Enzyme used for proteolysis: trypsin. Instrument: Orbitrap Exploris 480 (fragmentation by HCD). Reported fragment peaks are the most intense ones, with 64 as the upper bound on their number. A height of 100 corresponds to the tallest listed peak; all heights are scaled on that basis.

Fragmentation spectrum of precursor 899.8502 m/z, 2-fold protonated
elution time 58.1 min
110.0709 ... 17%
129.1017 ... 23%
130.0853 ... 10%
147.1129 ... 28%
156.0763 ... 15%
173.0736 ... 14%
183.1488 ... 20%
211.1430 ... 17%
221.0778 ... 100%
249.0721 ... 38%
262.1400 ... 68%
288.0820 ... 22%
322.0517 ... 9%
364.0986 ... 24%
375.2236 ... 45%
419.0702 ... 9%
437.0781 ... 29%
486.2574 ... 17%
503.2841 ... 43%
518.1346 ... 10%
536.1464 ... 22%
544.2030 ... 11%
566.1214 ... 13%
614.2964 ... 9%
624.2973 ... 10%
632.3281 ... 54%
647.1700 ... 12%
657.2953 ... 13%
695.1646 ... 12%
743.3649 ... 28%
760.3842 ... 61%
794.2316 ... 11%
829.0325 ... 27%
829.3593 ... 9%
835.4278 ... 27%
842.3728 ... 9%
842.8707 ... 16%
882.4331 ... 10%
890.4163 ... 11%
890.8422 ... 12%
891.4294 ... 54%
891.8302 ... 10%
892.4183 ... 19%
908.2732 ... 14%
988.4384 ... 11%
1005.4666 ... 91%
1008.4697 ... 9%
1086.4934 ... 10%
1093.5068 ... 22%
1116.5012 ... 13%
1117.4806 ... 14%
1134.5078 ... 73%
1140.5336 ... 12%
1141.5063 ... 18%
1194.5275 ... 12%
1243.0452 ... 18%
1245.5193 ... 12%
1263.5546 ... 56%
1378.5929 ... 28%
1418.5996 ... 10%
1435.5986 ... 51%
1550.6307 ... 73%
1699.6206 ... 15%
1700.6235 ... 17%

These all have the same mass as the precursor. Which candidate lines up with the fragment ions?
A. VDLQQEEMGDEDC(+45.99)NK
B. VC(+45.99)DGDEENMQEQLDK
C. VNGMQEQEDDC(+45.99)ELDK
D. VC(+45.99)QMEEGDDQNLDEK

Candidate B, VC(+45.99)DGDEENMQEQLDK. The b and y ions that match come to 3 for A, 19 for B, 4 for C and 4 for D.

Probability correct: 99%
Explained peaks:
221.0778	a2
1005.4666	y8
1550.6307	y13
1134.5078	y9
262.1400	y2
760.3842	y6
1263.5546	y10
632.3281	y5
891.4294	y7
1435.5986	y12
375.2236	y3
503.2841	y4
249.0721	b2
437.0781	C(+45.99)DGD internal
147.1129	y1
743.3649	y6-17
1378.5929	y11
364.0986	b3
129.1017	y1-18
288.0820	DGD internal
536.1464	b5
486.2574	y4-17
1700.6235	y14 isotope
1699.6206	y14
1117.4806	y9-17
908.2732	b8
1116.5012	y9-18
890.8422	prec-18^2+
988.4384	y8-17
794.2316	b7
518.1346	b5-18
130.0853	y1-17
322.0517	C(+45.99)DG internal